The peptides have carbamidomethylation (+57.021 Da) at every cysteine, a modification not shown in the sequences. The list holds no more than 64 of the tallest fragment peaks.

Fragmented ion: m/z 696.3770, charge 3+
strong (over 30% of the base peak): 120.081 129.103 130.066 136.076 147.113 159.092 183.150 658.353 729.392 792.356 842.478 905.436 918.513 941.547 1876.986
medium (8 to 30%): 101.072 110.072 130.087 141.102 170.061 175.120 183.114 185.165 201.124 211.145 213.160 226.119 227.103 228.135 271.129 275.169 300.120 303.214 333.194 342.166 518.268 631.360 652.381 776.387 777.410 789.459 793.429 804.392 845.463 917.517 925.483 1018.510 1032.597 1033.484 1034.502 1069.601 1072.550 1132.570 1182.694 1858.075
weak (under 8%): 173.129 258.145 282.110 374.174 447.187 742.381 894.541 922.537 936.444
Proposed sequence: LPPEFSAYIQVIAPEEKR - 0.99
Formula: C97H151N23O28
Calculated mass: 2086.1099 Da
Share of listed intensity explained: 50%
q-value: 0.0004
Species: Trypanosoma brucei
Ion assignments:
175.120,y1+ +R
303.214,y2+ +K
658.353,y5+ +PEE
729.392,y6+ +A
842.478,y7+ +I
941.547,y8+ +V
1069.601,y9+ +Q
1182.694,y10+ +I
1876.986,y16+
211.145,b2+ +LP
742.381,b7+
905.436,b8+ +Y
183.150,a2+
185.165,internal VI-CO
213.160,internal VI
227.103,internal PE
228.135,internal QV
258.145,internal EK
374.174,internal PEF
101.072,immonium Q
120.081,immonium F
136.076,immonium Y

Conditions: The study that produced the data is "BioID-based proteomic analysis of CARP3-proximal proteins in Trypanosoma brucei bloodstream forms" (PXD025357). The sample was taken from Trypanosoma brucei. Sample details: material: cells; time: bloodstream form. Digested with trypsin. MS/MS acquired on Q Exactive. These are deconvoluted peaks, so an ion of higher charge, the precursor included, can appear at its 1+ m/z.